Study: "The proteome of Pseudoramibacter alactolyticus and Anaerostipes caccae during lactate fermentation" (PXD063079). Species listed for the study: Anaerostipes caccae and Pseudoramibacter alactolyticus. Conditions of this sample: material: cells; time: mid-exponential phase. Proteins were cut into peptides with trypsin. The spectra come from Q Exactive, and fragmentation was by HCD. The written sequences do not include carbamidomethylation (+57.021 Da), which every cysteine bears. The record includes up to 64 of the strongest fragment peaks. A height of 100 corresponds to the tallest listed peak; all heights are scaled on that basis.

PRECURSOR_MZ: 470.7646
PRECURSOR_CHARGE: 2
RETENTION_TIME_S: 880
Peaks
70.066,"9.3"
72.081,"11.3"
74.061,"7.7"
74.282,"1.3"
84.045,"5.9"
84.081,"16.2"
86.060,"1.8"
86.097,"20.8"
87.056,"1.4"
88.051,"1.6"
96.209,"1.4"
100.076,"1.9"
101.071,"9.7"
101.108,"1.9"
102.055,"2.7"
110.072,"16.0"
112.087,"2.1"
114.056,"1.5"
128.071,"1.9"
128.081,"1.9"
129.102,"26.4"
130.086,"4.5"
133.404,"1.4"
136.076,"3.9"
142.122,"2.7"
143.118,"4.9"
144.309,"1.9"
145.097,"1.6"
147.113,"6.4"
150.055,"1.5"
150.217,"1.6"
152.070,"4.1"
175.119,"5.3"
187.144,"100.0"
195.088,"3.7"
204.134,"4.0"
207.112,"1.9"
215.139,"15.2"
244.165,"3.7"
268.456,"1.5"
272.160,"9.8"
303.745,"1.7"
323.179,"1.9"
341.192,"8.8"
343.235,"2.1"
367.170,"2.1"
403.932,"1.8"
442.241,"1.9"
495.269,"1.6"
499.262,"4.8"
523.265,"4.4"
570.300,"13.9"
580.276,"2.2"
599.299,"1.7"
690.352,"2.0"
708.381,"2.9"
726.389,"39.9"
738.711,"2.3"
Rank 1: TIGVAGTHGK
Certainty: confident
Precursor neutral mass: 939.515 Da; Stretches of unproven order: T1-I2
Interpreted peaks: 147.113 y(1), 204.134 y(2), 341.192 y(3), 442.241 y(4), 499.262 y(5), 570.300 y(6), 726.389 y(8), 215.139 b(2), 272.160 b(3), 129.102 y(1)-H2O, 130.086 y(1)-NH3, 708.381 y(8)-H2O, 74.061 a(1), 187.144 a(2), 244.165 a(3), 195.088 int. HG, 367.170 int. AGTH, 72.081 imm(V), 84.081 imm(K-NH3), 86.097 imm(L/I), 101.108 imm(K), 110.072 imm(H)